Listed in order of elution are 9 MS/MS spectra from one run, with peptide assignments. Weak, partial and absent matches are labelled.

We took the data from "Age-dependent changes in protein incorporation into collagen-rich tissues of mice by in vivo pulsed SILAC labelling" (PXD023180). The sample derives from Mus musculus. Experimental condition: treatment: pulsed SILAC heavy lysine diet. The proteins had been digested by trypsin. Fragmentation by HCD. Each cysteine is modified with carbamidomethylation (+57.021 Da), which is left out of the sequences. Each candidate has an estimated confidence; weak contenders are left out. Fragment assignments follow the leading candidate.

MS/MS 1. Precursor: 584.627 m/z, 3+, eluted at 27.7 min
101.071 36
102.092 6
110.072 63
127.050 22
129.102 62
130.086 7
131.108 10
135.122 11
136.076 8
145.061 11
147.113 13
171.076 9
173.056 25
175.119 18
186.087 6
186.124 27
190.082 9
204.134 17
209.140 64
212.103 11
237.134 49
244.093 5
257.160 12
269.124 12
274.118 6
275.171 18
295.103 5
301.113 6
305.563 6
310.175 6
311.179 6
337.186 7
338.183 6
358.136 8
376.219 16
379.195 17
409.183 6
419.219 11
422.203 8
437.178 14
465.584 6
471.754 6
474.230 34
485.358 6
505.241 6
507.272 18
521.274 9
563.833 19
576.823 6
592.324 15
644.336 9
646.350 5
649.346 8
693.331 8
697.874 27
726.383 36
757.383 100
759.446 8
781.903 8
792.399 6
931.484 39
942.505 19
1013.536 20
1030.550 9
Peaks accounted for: 101.071 (immonium Q), 145.061 (a2), 173.056 (b2), 175.119 (y1), 257.160 (int(AGK)), 269.124 (int(GPN)), 301.113 (b3), 358.136 (b4), 379.195 (y7++), 437.178 (b5-H2O), 471.754 (y9++), 474.230 (y4), 507.272 (y10++), 592.324 (y12++), 644.336 (y6), 649.346 (y13++), 697.874 (y14++), 726.383 (y15++), 757.383 (y7), 781.903 (y16-NH3++), 942.505 (y9), 1013.536 (y10)
First choice: GDQGPNGLAGKP(ox)GLP(ox)GER (0.75)

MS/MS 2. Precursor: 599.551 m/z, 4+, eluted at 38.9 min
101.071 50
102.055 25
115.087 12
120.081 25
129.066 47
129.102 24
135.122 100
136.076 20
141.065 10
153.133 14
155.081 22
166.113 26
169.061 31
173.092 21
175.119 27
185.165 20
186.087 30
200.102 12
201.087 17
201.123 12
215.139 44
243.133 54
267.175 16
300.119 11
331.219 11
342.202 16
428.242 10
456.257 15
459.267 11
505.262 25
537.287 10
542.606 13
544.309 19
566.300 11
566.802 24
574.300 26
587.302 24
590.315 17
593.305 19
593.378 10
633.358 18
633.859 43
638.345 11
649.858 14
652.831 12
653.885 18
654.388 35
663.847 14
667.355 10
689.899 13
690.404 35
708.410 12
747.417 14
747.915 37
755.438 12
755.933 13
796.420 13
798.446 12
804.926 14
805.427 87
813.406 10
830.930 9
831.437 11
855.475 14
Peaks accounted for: 101.071 (a2), 102.055 (immonium E), 129.066 (b2), 135.122 (y1-H2O), 153.133 (y1), 200.102 (b3), 267.175 (y2), 638.345 (y5), 652.831 (y11++), 755.438 (y6-NH3)
First choice: GAAEDGDK(+6)LDIGNTEMK(+6)LEENK(+6) (0.85)
Taxon: Mus musculus

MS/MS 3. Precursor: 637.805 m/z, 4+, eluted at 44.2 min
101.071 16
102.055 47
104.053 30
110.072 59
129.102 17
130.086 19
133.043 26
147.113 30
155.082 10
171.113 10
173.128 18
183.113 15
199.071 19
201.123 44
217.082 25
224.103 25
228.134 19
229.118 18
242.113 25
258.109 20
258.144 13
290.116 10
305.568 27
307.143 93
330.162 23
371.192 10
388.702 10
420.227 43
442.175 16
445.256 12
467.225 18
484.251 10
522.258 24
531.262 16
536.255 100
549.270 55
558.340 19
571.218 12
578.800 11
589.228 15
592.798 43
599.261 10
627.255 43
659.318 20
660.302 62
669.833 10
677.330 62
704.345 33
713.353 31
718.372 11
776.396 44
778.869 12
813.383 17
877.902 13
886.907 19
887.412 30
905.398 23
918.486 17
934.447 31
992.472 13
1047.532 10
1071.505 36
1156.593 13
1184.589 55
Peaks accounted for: 101.071 (immonium Q), 102.055 (immonium E), 104.053 (immonium M), 110.072 (immonium H), 129.102 (y1-H2O), 130.086 (y1-NH3), 133.043 (immonium C(cam)), 147.113 (y1), 155.082 (int(PG)), 173.128 (a2), 183.113 (b2-H2O), 199.071 (int(SE-H2O)), 201.123 (b2), 217.082 (int(SE)), 224.103 (int(PGS-H2O)), 228.134 (int(VQ)), 229.118 (int(EV)), 242.113 (int(PGS)), 258.109 (int(QE)), 290.116 (y2-NH3), 307.143 (y2), 330.162 (b3), 371.192 (int(QEL)), 388.702 (y6++), 420.227 (y3), 445.256 (int(PPLH)), 467.225 (b4), 531.262 (y4-H2O), 536.255 (b9++), 549.270 (y4), 558.340 (int(PPLHI)), 589.228 (int(PGSMSE)), 592.798 (b10++), 599.261 (a5), 627.255 (b5), 659.318 (y5-H2O), 660.302 (y5-NH3), 669.833 (b12++), 677.330 (y5), 704.345 (b13-H2O++), 713.353 (b13++), 776.396 (y6), 778.869 (b14++), 813.383 (b15-H2O++), 877.902 (b16-H2O++), 886.907 (b16++), 887.412 (b16++ iso1), 934.447 (b8), 992.472 (y8), 1071.505 (b9), 1156.593 (a10), 1184.589 (b10)
First choice: LSEHCPPLHIPGSMSEVQELCK (0.99)
Taxon: Mus musculus

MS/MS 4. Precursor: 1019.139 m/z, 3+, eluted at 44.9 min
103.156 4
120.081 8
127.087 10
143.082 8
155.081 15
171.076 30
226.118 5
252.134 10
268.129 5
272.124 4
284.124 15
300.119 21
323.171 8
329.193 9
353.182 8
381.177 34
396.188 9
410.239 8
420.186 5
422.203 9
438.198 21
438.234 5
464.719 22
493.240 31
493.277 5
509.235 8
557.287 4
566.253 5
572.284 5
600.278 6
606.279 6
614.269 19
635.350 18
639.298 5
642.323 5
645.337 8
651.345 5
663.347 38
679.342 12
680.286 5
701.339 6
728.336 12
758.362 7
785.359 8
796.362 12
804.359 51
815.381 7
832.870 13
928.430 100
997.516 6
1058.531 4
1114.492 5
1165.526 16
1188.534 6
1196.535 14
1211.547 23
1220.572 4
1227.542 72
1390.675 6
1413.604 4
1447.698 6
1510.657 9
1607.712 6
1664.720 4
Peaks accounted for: 120.081 (immonium F), 143.082 (a2), 171.076 (b2), 284.124 (b3), 329.193 (y3), 420.186 (b5-H2O), 438.198 (b5), 509.235 (b6), 557.287 (y5), 566.253 (b7), 701.339 (y7), 1220.572 (b14)
First choice: GP(ox)P(ox)GPAGAPGPQGFQGNPGEP(ox)GEPGVSGPMGPR (0.05); else GP(ox)P(ox)GPAGAPGPQGFQGNP(ox)GEPGEPGVSGPMGPR (0.05); else GP(ox)P(ox)GPAGAPGPQGFQGNPGEPGEP(ox)GVSGPMGPR (0.05); else GPP(ox)GP(ox)AGAPGPQGFQGNPGEPGEP(ox)GVSGPMGPR (0.05)
The site of the modification is ambiguous.

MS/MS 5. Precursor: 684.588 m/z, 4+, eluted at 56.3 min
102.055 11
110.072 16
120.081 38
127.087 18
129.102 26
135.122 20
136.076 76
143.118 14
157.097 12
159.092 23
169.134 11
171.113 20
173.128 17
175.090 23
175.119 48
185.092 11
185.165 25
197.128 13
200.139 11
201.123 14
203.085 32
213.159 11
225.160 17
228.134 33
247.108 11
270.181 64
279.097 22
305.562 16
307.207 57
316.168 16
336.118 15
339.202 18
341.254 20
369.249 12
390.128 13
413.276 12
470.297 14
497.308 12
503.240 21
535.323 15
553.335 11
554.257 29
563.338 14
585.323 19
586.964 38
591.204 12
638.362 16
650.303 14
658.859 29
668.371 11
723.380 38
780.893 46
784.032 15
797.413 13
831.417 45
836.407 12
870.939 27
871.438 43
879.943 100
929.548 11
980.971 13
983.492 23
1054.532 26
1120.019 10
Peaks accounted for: 102.055 (immonium E), 120.081 (immonium F), 129.102 (a2), 136.076 (immonium Y), 143.118 (int(GL-CO)), 157.097 (b2), 171.113 (int(GL)), 175.119 (y1), 185.165 (int(LV-CO)), 200.139 (int(VQ-CO)), 213.159 (int(LV)), 228.134 (int(VQ)), 270.181 (b3), 279.097 (int(YN(deam))), 341.254 (a4), 369.249 (b4), 497.308 (b5), 585.323 (y9++), 586.964 (y14+++), 638.362 (y5), 658.859 (y10++), 723.380 (y11++), 780.893 (y12++), 831.417 (y13++), 870.939 (y14-H2O++), 871.438 (y14-NH3++), 879.943 (y14++), 980.971 (y16++), 1120.019 (y18++)
First choice: VGLVQYN(deam)SDPTDEFFLRDFSTKR (0.95)
Taxon: Mus musculus

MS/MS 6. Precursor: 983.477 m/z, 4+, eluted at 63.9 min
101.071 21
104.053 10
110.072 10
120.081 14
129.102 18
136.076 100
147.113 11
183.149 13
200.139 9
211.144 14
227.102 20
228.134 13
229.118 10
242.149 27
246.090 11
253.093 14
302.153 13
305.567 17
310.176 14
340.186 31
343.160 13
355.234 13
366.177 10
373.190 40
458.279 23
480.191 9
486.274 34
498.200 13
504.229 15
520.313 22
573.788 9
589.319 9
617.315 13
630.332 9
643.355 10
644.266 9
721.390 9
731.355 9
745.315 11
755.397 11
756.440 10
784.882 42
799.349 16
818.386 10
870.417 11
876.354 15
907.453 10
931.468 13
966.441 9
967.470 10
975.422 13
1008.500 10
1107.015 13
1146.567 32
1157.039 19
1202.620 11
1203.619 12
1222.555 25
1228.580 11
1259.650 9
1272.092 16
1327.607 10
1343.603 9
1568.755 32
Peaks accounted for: 101.071 (immonium Q), 104.053 (immonium M), 110.072 (immonium H), 129.102 (y1-H2O), 136.076 (immonium Y), 147.113 (y1), 183.149 (a2), 200.139 (int(QV-CO)), 211.144 (b2), 227.102 (int(PE)), 228.134 (int(QV)), 229.118 (int(LD)), 242.149 (int(IQ)), 253.093 (int(HD)), 310.176 (y2), 340.186 (b3), 366.177 (int(DLH)), 520.313 (y4), 721.390 (y6), 755.397 (b7), 784.882 (y14++), 907.453 (y8), 967.470 (y17++), 1008.500 (y9), 1146.567 (b10), 1157.039 (y20++), 1222.555 (y21++), 1228.580 (y11), 1259.650 (b11), 1272.092 (y22++), 1327.607 (y23-NH3++), 1343.603 (y12), 1568.755 (y14)
First choice: IPELSQSLDYIQVMTYDLHDPKDGYTGENSPLYK as its M+1 isotope (0.98)
Taxon: Mus musculus

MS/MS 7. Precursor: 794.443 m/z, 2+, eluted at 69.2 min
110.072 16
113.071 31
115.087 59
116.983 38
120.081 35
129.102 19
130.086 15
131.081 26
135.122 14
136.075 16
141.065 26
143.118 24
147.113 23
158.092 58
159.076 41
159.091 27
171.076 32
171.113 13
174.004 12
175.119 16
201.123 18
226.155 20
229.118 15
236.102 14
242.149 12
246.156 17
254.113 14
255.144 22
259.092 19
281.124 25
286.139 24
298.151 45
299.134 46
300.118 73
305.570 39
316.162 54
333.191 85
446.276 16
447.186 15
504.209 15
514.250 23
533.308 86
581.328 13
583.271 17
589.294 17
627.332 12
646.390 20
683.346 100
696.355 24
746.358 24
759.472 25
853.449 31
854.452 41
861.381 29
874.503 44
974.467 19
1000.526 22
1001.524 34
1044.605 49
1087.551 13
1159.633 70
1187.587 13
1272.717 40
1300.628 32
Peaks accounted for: 129.102 (y1-H2O), 130.086 (y1-NH3), 131.081 (a2), 141.065 (b2-H2O), 147.113 (y1), 159.076 (b2), 159.091 (immonium W), 286.139 (int(LDG)), 298.151 (b3-H2O), 299.134 (b3-NH3), 316.162 (b3), 333.191 (y2), 446.276 (y3), 533.308 (y4), 646.390 (y5), 759.472 (y6), 874.503 (y7), 1044.605 (y9), 1159.633 (y10), 1272.717 (y11)
First choice: GTR(cit)LDGLDLISIWK (0.90)

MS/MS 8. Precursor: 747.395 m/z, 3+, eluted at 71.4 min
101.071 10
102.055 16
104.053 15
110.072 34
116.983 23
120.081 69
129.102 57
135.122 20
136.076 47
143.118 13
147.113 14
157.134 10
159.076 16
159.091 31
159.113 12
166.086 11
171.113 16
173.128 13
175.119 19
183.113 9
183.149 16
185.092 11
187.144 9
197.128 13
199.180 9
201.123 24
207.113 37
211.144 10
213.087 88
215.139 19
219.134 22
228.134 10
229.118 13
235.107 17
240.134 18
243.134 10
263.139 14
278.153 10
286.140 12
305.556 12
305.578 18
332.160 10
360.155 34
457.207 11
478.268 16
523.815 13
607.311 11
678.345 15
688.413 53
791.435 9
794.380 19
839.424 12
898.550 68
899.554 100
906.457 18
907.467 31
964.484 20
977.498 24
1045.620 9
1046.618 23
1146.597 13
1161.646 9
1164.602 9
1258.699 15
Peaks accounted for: 102.055 (immonium E), 104.053 (immonium M), 129.102 (y1-H2O), 136.076 (immonium Y), 147.113 (y1), 159.091 (immonium W), 278.153 (y2), 286.140 (int(VAD)), 332.160 (b3-NH3), 478.268 (y4), 607.311 (y5), 678.345 (y6), 791.435 (y7), 794.380 (b7), 906.457 (y8), 907.467 (b8), 964.484 (b9), 977.498 (y9), 1146.597 (b11-H2O), 1164.602 (b11)
First choice: KGYTSWAIGLSVADLAESIMK (0.99)
Taxon: Mus musculus

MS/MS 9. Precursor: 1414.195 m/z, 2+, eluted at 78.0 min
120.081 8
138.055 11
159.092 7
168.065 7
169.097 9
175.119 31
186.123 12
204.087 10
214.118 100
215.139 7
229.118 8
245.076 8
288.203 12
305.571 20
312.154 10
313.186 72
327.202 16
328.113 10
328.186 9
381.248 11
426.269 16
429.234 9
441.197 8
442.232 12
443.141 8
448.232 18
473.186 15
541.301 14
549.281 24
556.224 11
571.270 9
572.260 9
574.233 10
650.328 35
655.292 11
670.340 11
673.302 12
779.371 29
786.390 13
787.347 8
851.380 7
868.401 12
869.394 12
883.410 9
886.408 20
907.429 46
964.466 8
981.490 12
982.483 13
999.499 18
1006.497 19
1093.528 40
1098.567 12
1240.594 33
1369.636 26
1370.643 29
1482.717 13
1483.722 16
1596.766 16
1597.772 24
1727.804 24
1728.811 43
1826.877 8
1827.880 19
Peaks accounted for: 120.081 (immonium F), 175.119 (y1), 186.123 (a2), 214.118 (b2), 215.139 (int(TL)), 229.118 (int(LD)), 245.076 (int(DE)), 288.203 (y2), 313.186 (b3), 327.202 (int(NVL)), 328.186 (int(VLD)), 426.269 (b4), 429.234 (int(DTLV)), 442.232 (int(NVLD)), 448.232 (y3), 473.186 (int(LDED)), 541.301 (b5), 549.281 (y4), 650.328 (y5), 670.340 (b6), 779.371 (y6), 868.401 (b8-H2O), 869.394 (b8-NH3), 886.408 (b8), 907.429 (y7), 981.490 (b9-H2O), 999.499 (b9), 1006.497 (y8), 1093.528 (y9), 1098.567 (b10), 1240.594 (y10), 1369.636 (y11), 1370.643 (y11 iso1), 1482.717 (y12), 1483.722 (y12 iso1), 1596.766 (y13), 1597.772 (y13 iso1), 1727.804 (y14), 1728.811 (y14 iso1), 1826.877 (y15), 1827.880 (y15 iso1)
First choice: VNVLDEDTLVMNLEFSVQETTCLR as its M+2 isotope (0.99)
Taxon: Mus musculus